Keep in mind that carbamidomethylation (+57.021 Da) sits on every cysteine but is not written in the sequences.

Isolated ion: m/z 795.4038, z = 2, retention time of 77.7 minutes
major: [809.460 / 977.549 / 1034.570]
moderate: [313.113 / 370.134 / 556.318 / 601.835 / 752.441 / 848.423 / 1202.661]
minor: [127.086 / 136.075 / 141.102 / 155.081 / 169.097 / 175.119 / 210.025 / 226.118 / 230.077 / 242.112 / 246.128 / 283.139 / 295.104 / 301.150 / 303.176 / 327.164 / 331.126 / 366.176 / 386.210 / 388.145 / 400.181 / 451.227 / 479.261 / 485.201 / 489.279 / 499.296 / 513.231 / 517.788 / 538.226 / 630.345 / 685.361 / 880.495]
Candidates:
* (carb)-GETGPAGPAGPVGPVGAR	0.75
Fragment matches: y11 at 977.549, y12 at 1034.570, y9 at 809.460, y6 at 556.318, y8 at 752.441, b4-H2O at 370.134, y14 at 1202.661, b3-H2O at 313.113, y14^2 at 601.835, int(GPA) at 226.118, y5 at 499.296, y3 at 303.176, y10 at 880.495, y11^2 at 489.279, b4 at 388.145, y12^2 at 517.788, y1 at 175.119, int(TGPA) at 327.164, b2 at 230.077, y15^2 at 630.345, b5 at 485.201, int(GP) at 155.081, int(PAGPAG) at 451.227, int(PAGPVG) at 479.261, b6-H2O at 538.226, int(GPAG) at 283.139, int(PA) at 169.097, b3 at 331.126, int(GP-CO) at 127.086, int(PA-CO) at 141.102

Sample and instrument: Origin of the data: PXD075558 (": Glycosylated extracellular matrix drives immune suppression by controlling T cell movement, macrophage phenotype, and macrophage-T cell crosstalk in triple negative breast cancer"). The sample was obtained from Homo sapiens. Protease used: trypsin. The instrument used was Q Exactive.